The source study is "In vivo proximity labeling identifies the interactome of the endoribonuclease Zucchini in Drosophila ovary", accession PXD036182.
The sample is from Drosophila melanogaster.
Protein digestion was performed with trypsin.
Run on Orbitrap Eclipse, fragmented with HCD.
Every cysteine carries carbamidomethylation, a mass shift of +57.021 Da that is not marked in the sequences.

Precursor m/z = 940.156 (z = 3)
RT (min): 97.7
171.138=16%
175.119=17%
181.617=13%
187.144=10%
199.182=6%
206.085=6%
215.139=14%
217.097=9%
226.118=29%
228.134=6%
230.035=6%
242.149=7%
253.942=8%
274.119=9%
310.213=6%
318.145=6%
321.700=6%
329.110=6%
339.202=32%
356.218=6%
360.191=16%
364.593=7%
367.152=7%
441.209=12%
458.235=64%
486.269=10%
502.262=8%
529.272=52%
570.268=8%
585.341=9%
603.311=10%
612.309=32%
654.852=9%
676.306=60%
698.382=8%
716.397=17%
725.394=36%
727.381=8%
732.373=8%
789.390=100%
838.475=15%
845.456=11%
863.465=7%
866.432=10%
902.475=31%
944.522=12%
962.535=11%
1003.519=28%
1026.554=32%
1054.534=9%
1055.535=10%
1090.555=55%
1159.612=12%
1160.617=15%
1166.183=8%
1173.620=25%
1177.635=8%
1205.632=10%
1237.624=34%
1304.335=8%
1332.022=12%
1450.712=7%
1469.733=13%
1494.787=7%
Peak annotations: y7 (789.39), y4 (458.24), y6 (676.31), y10 (1090.56), y5 (529.27), y7-CH4SO (725.39), y11 (1237.62), PQI internal (339.20), y6-CH4SO (612.31), y10-CH4SO (1026.55), y8 (902.48), PQ internal (226.12), y9 (1003.52), y11-CH4SO (1173.62), b6 (716.40), y1 (175.12), b3-H2O (360.19), y8-CH4SO (838.48), b11-H2O+i (1160.62), b2 (215.14), y4-NH3 (441.21), b8-H2O (944.52), b11-H2O (1159.61), b8 (962.54), b7-H2O (845.46), a2 (187.14), PQIF internal (486.27), b5 (603.31), PQIFV internal (585.34), y9²⁺ (502.26), b6-H2O (698.38), b7 (863.47), QI internal (242.15), VAG internal (228.13)
Match: LTYPQIFVAGSFSGLFSTLIM[+15.9949]APGER
Probability: 0.99
Modified residues: oxidation on M21
Monoisotopic mass: 2817.4411 Da
Bonds covered: 14 of 25
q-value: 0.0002
Protein's organism: Drosophila melanogaster
Residues the ladder does not order: L1-T2, Y3-Q5, A9-L15, P23-E25